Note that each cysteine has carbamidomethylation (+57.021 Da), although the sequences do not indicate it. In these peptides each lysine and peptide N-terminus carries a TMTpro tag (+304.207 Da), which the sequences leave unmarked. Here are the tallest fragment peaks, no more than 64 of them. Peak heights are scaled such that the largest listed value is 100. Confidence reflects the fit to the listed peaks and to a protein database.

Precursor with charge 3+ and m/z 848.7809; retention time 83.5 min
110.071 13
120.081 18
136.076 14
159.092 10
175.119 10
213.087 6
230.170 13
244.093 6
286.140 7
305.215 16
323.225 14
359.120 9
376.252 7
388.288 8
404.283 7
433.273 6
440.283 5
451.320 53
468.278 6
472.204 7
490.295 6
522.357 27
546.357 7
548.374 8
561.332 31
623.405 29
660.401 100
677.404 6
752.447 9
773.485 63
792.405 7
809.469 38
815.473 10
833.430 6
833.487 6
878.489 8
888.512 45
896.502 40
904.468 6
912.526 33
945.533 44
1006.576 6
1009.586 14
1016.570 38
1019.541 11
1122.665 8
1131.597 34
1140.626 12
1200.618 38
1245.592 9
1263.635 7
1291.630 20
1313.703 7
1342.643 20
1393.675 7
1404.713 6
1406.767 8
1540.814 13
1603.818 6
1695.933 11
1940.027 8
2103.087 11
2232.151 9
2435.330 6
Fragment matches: y(1) (451.320), y(2) (522.357), y(3) (623.405), y(4) (752.447), y(5) (809.469), y(6) (896.502), y(7) (1009.586), y(8) (1140.626), b(1) (376.252), b(2) (490.295), b(3) (561.332), b(4) (660.401), b(5) (773.485), b(6) (888.512), b(7) (945.533), b(8) (1016.570), b(9) (1131.597), b(10) (1291.630), b(11) (1404.713), y(6)-H2O (878.489), a(10) (1263.635), internal DGA (244.093), internal LDG (286.140), internal DGAD (359.120), cleaved tag (305.215)
Possible identities:
* ANAVLDGADCIMLSGETAK (0.99)
Modifications: only the fixed ones
Cleavages seen: 18 of 18
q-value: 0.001
Peptide ends: one end was not made by the enzyme
Order not fixed by the main ion series: none

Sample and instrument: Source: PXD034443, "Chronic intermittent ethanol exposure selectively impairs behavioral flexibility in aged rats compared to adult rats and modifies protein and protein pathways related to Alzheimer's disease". Sample organism: Rattus norvegicus. Sample conditions: material: hippocampus; time: young adult (8 weeks old at start); tmt mix: ethanol gavage and water gavage rats; fraction: 23. The peptides come from proteins digested with trypsin. Measured on Q Exactive HF.